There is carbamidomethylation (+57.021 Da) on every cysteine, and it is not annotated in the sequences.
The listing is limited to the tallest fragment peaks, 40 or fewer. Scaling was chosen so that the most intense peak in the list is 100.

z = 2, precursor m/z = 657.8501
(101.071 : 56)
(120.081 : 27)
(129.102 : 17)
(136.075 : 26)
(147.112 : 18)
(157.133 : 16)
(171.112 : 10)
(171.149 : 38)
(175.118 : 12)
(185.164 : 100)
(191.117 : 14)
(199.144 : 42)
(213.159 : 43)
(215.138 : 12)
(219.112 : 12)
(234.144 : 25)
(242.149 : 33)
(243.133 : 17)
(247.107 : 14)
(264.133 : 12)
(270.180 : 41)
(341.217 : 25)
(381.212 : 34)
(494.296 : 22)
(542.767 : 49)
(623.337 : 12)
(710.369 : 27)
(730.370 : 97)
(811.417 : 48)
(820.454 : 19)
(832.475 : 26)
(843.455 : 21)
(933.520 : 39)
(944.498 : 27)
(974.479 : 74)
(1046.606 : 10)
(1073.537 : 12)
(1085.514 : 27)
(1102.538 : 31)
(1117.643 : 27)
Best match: VLQYTSELFSK - 0.99
Modifications: none
Calculated mass: 1313.6867 Da
Precursor mass error: -0.8 ppm
Intensity explained: 60%
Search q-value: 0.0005
Order taken from the database: V1-L2
Assignments: 101.071 imm(Q) | 120.081 imm(F) | 129.102 y1-H2O | 136.075 imm(Y) | 147.112 y1 | 185.164 a2 | 213.159 b2 | 215.138 int EL-CO | 234.144 y2 | 242.149 int LQ | 243.133 int EL | 341.217 b3 | 381.212 y3 | 494.296 y4 | 542.767 y9-H2O²⁺ | 623.337 y5 | 710.369 y6 | 811.417 y7 | 974.479 y8 | 1085.514 y9-NH3 | 1102.538 y9

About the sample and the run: The sample was obtained from Actinia fragacea. Sample conditions: material: nematocysts; extract: SDT buffer protein extract, trypsin digest. Protease used: trypsin. Instrument | Q Exactive HF.